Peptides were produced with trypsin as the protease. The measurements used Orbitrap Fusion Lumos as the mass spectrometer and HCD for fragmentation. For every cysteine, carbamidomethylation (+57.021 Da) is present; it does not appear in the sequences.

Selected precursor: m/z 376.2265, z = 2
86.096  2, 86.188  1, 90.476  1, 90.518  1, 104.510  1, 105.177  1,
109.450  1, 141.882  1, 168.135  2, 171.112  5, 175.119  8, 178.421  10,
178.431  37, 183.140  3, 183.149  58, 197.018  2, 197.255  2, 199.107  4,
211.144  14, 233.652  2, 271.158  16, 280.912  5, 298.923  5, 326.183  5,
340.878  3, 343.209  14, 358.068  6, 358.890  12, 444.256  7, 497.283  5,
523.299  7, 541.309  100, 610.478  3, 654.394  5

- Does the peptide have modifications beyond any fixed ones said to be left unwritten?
  No, none to report.

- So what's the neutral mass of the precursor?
  750.438 Da, i.e. (m/z − 1.00728) × 2.

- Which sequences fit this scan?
  PLPTPAR
Probability: 99%

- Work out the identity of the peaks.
  y1 = 175.119; y3 = 343.209; y4 = 444.256; y5 = 541.309; y5^2+ = 271.158; y6 = 654.394; b2 = 211.144; y3-17 = 326.183; y5-18 = 523.299; a2 = 183.149; int(PT-28) = 171.112; int(PT) = 199.107; immonium L/I = 86.096